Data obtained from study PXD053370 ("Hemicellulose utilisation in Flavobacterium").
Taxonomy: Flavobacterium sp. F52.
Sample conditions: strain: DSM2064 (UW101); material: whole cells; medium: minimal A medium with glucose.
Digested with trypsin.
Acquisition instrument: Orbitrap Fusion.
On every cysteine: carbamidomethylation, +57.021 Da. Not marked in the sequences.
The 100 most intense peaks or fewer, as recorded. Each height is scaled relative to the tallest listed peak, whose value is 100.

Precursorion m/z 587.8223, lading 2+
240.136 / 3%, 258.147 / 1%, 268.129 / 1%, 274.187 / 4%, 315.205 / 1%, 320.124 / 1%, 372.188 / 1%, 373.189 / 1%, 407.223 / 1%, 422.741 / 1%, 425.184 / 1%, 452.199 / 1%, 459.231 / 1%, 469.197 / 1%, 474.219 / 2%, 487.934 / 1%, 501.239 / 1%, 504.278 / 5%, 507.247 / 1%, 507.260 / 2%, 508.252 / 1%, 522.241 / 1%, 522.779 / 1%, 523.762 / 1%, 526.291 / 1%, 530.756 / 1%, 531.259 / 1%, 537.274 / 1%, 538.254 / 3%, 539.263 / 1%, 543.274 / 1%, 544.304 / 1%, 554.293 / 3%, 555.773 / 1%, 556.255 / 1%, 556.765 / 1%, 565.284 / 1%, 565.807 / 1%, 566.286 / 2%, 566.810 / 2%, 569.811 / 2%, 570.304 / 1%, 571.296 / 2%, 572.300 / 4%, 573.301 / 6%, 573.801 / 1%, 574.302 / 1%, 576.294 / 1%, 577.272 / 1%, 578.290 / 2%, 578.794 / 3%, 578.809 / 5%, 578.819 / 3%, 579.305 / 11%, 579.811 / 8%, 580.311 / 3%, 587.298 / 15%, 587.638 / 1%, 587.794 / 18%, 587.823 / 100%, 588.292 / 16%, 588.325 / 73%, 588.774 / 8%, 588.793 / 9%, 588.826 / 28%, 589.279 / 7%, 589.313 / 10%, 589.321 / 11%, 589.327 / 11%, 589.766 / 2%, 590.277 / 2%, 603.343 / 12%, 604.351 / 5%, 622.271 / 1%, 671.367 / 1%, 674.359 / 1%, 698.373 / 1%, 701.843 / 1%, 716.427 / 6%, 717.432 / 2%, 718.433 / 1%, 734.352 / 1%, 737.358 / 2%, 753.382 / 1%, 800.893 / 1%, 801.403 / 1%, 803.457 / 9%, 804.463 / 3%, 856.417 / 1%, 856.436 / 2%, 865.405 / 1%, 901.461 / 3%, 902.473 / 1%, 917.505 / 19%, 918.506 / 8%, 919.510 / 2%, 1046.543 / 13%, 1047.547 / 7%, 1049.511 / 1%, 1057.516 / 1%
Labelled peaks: 587.823: precursor²⁺, 588.325: precursor²⁺+i, 588.826: precursor²⁺+2i, 917.505: y8, 1046.543: y9, 603.343: y5, 579.305: precursor-NH3²⁺, 803.457: y7, 918.506: y8+i, 579.811: precursor-NH3²⁺+i, 1047.547: y9+i, 716.427: y6, 504.278: y4, 604.351: y5+i, 572.300: b5, 274.187: y2, 804.463: y7+i, 578.819: precursor-H2O²⁺, 901.461: b8, 240.136: b2-H2O, 580.311: precursor-NH3²⁺+2i, 554.293: b5-H2O, 717.432: y6+i, 919.510: y8+2i, 718.433: y6+2i, 671.367: b6, 258.147: b2, 372.188: b3
Sequence: KENSIVTEVR
How sure: near certain, 99%
Alternatives: none in contention
Chemical formula: C49H87N15O18; Calculated monoisotopic mass: 1173.6354 Da; Precursor error: -4.5 ppm; Share of listed intensity explained: 63%; Neutral mass: 1173.630 Da; Residues the ladder does not order: T7-E8, V9-R10